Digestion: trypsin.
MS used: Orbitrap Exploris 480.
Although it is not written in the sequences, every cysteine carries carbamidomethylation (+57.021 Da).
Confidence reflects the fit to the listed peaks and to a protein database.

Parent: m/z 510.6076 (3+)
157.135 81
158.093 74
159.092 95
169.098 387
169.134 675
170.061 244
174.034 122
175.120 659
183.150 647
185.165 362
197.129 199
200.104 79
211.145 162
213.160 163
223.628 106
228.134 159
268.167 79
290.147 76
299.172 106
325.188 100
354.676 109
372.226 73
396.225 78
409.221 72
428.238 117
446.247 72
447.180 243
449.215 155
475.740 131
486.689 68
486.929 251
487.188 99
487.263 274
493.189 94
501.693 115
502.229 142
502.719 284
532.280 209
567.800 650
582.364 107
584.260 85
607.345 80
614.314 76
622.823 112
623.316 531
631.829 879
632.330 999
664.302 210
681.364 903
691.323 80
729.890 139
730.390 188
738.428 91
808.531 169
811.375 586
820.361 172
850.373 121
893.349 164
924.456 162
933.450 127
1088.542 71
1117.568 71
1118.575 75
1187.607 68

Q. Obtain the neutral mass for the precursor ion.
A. From (m/z − 1.00728) × 3 we get 1528.801 Da.

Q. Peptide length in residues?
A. Residues: 13.

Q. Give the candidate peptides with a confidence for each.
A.
#1 APVQALLEFDRDR (0.99)

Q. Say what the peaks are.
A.
- y1-NH3, 158.093
- b2, 169.098
- int(PV-CO), 169.134
- y1, 175.120
- int(PV), 197.129
- int(QA), 200.104
- y3²⁺, 223.628
- int(VQ), 228.134
- b3, 268.167
- y2, 290.147
- int(VQA), 299.172
- int(PVQ), 325.188
- y5²⁺, 354.676
- b4, 396.225
- y3-H2O, 428.238
- y3, 446.247
- y7²⁺, 475.740
- y12³⁺, 486.929
- y12³⁺ iso1, 487.263
- y8²⁺, 532.280
- y9²⁺, 567.800
- y10-H2O²⁺, 622.823
- y10-NH3²⁺, 623.316
- y10²⁺, 631.829
- y10²⁺ iso1, 632.330
- y11²⁺, 681.364
- y5-NH3, 691.323
- y12²⁺, 729.890
- y12²⁺ iso1, 730.390
- y6-NH3, 820.361
- y7-NH3, 933.450
- y9-NH3, 1117.568
- y9-NH3 iso1, 1118.575